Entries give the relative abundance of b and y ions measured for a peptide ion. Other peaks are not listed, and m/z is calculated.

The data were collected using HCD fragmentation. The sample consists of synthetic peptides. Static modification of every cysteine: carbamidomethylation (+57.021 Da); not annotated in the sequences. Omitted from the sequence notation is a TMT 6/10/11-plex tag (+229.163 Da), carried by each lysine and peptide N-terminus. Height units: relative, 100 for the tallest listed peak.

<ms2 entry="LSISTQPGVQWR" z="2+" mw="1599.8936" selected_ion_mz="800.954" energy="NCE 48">
<mz>175.119 343.254 361.198 430.286 489.257 543.370 586.315 588.325 630.402 645.347 731.450 742.399 859.509 870.458 971.506 1013.583 1058.538 1258.654</mz>
<height>74 95 21 100 9 34 1 3 30 3 11 17 10 2 2 3 2 1</height>
<annotation>"y1" "b1" "y2" "b2" "y3" "b3" "y10^2" "y4" "b4" "y5" "b5" "y6" "b6" "y7" "y8" "b8" "y9" "y11"</annotation>
</ms2>

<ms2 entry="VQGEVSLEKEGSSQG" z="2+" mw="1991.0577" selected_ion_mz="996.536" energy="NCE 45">
<mz>204.098 291.130 329.239 457.297 461.246 514.319 643.361 714.927 742.430 779.448 807.959 829.462 921.484 942.546 1050.526 1071.588 1163.611 1250.643 1349.711</mz>
<height>2 1 100 56 1 33 97 2 36 2 2 40 13 11 5 13 3 3 1</height>
<annotation>"y2" "y3" "b1" "b2" "y7^2" "b3" "b4" "b9^2" "b5" "b10^2" "b11^2" "b6" "y7" "b7" "y8" "b8" "y9" "y10" "y11"</annotation>
</ms2>

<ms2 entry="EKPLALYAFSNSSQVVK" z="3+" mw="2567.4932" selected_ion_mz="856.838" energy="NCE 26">
<mz>358.739 359.213 376.276 395.255 463.807 475.344 495.793 499.326 539.309 555.868 574.413 612.843 637.400 648.361 672.918 702.471 716.471 729.893 746.452 789.503 789.968 846.990 876.535 890.506 926.608 934.022 990.578 998.051 1047.585 1077.610 1097.120 1105.651 1110.729 1224.679 1273.792 1295.716 1344.829 1458.779 1491.898 1578.930</mz>
<height>4 1 47 1 3 64 2 12 3 35 40 6 53 2 100 25 4 3 68 39 49 36 34 47 2 22 24 41 52 32 31 3 8 17 8 12 11 5 6 2</height>
<annotation>"b2^2" "b1" "y1" "y5^2" "b4^2" "y2" "y7^2" "b5^2" "y8^2" "b6^2" "y3" "y9^2" "b7^2" "y10^2" "b8^2" "y4" "b2" "y11^2" "b9^2" "y5" "b10^2" "b11^2" "y6" "b12^2" "b4" "b13^2" "y7" "b14^2" "b15^2" "y8" "b16^2" "y16^2" "b6" "y9" "b7" "y10" "b8" "y11" "b9" "b10"</annotation>
</ms2>

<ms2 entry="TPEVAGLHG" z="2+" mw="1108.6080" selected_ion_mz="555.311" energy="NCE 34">
<mz>213.098 326.182 331.218 383.204 454.241 517.795 553.309 557.313 656.382 682.352 727.419 779.405 784.440 897.524</mz>
<height>100 8 23 8 5 16 7 16 19 6 14 7 78 77</height>
<annotation>"y2" "y3" "b1" "y4" "y5" "b8^2" "y6" "b3" "b4" "y7" "b5" "y8" "b6" "b7"</annotation>
</ms2>

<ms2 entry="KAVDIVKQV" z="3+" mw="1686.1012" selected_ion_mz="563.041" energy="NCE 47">
<mz>246.145 294.218 329.736 379.270 436.784 493.326 542.860 587.428 603.403 658.465 702.471 757.534 815.555 872.561 930.582 985.645 1084.713 1100.688</mz>
<height>1 11 14 6 100 14 6 8 16 4 6 2 5 23 5 5 3 2</height>
<annotation>"y2" "b1^2" "b2^2" "b3^2" "b4^2" "b5^2" "b6^2" "b1" "y3" "b2" "y4" "b3" "y5" "b4" "y6" "b5" "b6" "y8"</annotation>
</ms2>